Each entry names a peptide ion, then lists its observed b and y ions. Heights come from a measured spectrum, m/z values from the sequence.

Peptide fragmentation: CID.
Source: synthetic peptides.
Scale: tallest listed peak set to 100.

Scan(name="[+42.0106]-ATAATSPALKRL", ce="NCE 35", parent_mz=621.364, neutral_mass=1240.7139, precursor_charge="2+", m_z=np.array([215.1026,286.1397,288.2030,349.2396,357.1768,392.7556,416.2980,443.2794,458.2245,478.7980,514.3166,529.3820,545.2566,555.8170,564.8404,600.4191,697.4719,713.3464,784.5040,826.4305,885.5516,956.5887,1027.6259]), I=np.array([7,43,10,8,33,6,12,11,14,20,27,7,3,32,86,7,100,2,69,2,81,35,7]), label=["b2","b3","y2","y6^2+","b4","y7^2+","y3","y8^2+","b5","y9^2+","y10^2+","y4","b6","b11^2+","y11^2+","y5","y6","b8","y7","b9","y8","y9","y10"])

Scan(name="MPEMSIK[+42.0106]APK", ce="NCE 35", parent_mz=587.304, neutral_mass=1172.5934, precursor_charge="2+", m_z=np.array([229.1005,244.1656,315.2027,343.2158,358.1431,430.2062,465.7248,473.2573,485.3082,489.1836,514.2512,521.7837,576.2156,598.3923,685.4243,689.2997,816.4648,859.4052,930.4423,945.5074,1027.4951,1042.5602]), I=np.array([5,8,14,1,18,1,2,17,15,7,1,100,5,9,31,3,27,7,10,27,7,23]), label=["b2","y2","y3","y6^2+","b3","b7^2+","b8^2+","y8^2+","y4","b4","b9^2+","y9^2+","b5","y5","y6","b6","y7","b7","b8","y8","b9","y9"])

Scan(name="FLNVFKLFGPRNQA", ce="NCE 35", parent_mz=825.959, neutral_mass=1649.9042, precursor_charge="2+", m_z=np.array([261.1598,375.2027,474.2711,488.2576,515.7933,533.8079,585.3104,589.3275,621.3395,638.8617,642.3318,660.3848,695.8831,717.4062,749.4344,752.4252,781.4355,789.4002,862.5186,902.4843,1009.5870,1030.5792,1066.6084,1177.6477,1276.7161,1319.7623,1390.7590]), I=np.array([3,21,18,2,4,1,43,9,11,4,100,4,37,9,11,10,31,88,32,81,41,41,17,55,6,3,3]), label=["b2","b3","b4","y4","y9^2+","b9^2+","y5","y10^2+","b5","y11^2+","y6","b11^2+","y12^2+","b12^2+","b6","y13^2+","b13^2+","y7","b7","y8","b8","y9","b9","y10","y11","b11","y12"])

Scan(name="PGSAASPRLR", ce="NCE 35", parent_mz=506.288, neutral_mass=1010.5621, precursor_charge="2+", m_z=np.array([155.0815,175.1190,242.1135,288.2030,313.1506,314.6981,350.2166,362.6905,384.1878,385.7352,419.2325,429.2512,444.3041,457.7620,471.2198,541.3569,568.2725,628.3889,699.4260,724.3737,770.4631,837.4577,857.4952,914.5167]), I=np.array([15,49,25,19,24,4,19,4,22,21,1,85,31,100,60,71,21,50,43,28,9,66,18,18]), label=["b2","y1","b3","y2","b4","y5^2+","y6^2+","b8^2+","b5","y7^2+","b9^2+","y8^2+","y3","y9^2+","b6","y4","b7","y5","y6","b8","y7","b9","y8","y9"])

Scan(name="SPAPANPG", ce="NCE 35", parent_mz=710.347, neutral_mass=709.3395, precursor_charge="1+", m_z=np.array([256.1292,287.1350,353.1819,424.2191,455.2249,526.2620,538.2620,623.3148,635.3148]), I=np.array([2,5,2,9,79,26,100,2,5]), label=["b3","y3","b4","b5","y5","y6","b6","y7","b7"])

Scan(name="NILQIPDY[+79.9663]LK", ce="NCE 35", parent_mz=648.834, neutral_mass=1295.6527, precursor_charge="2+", m_z=np.array([228.1343,260.1969,341.2183,358.1568,469.2769,478.7281,503.2265,535.2701,582.3610,591.8121,618.2535,715.3062,828.3903,956.4489,1037.4703,1069.5330,1150.5544]), I=np.array([15,1,23,1,20,1,2,34,46,5,1,100,59,4,2,60,3]), label=["b2","y2","b3","y5^2+","b4","y7^2+","y3","y8^2+","b5","y9^2+","y4","y5","y6","y7","b8","y8","b9"])

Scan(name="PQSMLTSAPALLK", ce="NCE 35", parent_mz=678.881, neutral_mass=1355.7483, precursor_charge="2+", m_z=np.array([226.1186,260.1969,313.1506,373.2809,444.3181,522.8098,541.3708,557.2752,566.3257,612.4079,630.3550,658.3229,699.4399,745.3549,800.4876,816.3920,913.4448,984.4819,1044.6122,1097.5659,1131.6442]), I=np.array([50,11,32,5,25,5,61,43,11,34,14,23,57,5,100,11,43,7,14,9,43]), label=["b2","y2","b3","y3","y4","y10^2+","y5","b5","y11^2+","y6","y12^2+","b6","y7","b7","y8","b8","b9","b10","y10","b11","y11"])

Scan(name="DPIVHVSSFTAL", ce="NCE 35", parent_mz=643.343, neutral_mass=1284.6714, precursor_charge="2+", m_z=np.array([203.1390,304.1867,326.1711,425.2395,451.2551,491.7533,537.3031,538.2871,542.2771,562.2984,577.7957,585.8295,625.3192,661.3668,724.3876,748.3988,835.4308,861.4465,960.5149,982.4993,1083.5470,1154.5841]), I=np.array([5,6,2,3,4,1,2,4,17,3,100,5,17,4,2,8,4,5,4,18,19,6]), label=["y2","y3","b3","b4","y4","b9^2+","y10^2+","y5","b10^2+","b5","b11^2+","y11^2+","y6","b6","y7","b7","b8","y8","y9","b9","b10","b11"])

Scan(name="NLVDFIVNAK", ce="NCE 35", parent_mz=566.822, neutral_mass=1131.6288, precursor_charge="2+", m_z=np.array([218.1499,228.1343,327.2027,332.1928,431.2613,442.2296,453.2582,509.8002,544.3453,589.2980,691.4138,702.3821,801.4505,806.4407,905.5091,915.4935,986.5306]), I=np.array([2,24,37,12,15,7,3,3,12,4,13,10,10,87,100,2,2]), label=["y2","b2","b3","y3","y4","b4","y8^2+","y9^2+","y5","b5","y6","b6","b7","y7","y8","b8","b9"])

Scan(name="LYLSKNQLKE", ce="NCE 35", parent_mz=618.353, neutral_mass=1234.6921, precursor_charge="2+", m_z=np.array([276.1554,277.1547,316.1741,380.2216,389.2395,390.2387,423.7376,424.2372,477.2708,480.7793,517.2980,544.8268,561.8113,605.3657,631.3409,719.4086,759.4359,846.4680,847.4672,959.5520,960.5513,1088.6462,1122.6154]), I=np.array([17,51,2,3,8,14,6,4,10,65,6,66,53,4,20,6,20,90,42,93,100,6,3]), label=["y2","b2","y5^2+","y6^2+","y3","b3","y7^2+","b7^2+","b4","b8^2+","y4","b9^2+","y9^2+","b5","y5","b6","y6","y7","b7","y8","b8","b9","y9"])

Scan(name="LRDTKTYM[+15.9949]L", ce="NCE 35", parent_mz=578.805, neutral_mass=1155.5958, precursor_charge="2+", m_z=np.array([243.6372,270.1924,279.1373,358.2085,385.2194,386.6991,439.7402,442.2006,486.2671,513.2579,522.2631,543.2483,614.3621,671.3433,715.4097,772.3909,878.4730,887.4179]), I=np.array([4,8,19,2,27,2,12,10,10,38,100,10,38,4,12,21,38,10]), label=["b4^2+","b2","y2","b6^2+","b3","y6^2+","b7^2+","y3","b4","b8^2+","y8^2+","y4","b5","y5","b6","y6","b7","y7"])

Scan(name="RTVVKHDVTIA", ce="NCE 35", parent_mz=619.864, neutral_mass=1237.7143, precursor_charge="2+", m_z=np.array([403.2551,418.7405,456.2929,468.2747,518.2820,518.7985,541.8138,575.3406,584.3879,655.3409,721.4468,783.4359,836.4737,935.5421]), I=np.array([1,3,6,15,2,25,2,100,16,4,3,3,4,5]), label=["y4","b7^2+","b4","b8^2+","y5","b9^2+","y10^2+","b10^2+","b5","y6","b6","y7","b7","b8"])

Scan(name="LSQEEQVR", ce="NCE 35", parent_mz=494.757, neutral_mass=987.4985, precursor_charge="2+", m_z=np.array([175.1190,201.1234,274.1874,329.1819,394.6985,402.2459,438.2145,458.2245,531.2885,587.2672,660.3311,715.3257,788.3897,814.3941,875.4218]), I=np.array([21,15,27,5,100,29,44,19,53,8,92,8,58,16,25]), label=["y1","b2","y2","b3","y6^2+","y3","y7^2+","b4","y4","b5","y5","b6","y6","b7","y7"])

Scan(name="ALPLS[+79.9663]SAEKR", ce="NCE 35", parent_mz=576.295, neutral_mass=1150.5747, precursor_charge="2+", m_z=np.array([175.1190,185.1284,282.1812,303.2139,395.2653,435.7077,484.2341,503.2936,540.7761,590.3256,757.3240,849.3754,870.4081,967.4608]), I=np.array([2,1,2,8,1,94,100,1,2,4,3,2,3,5]), label=["y1","b2","b3","y2","b4","y7^2+","y8^2+","y4","y9^2+","y5","y6","b8","y7","y8"])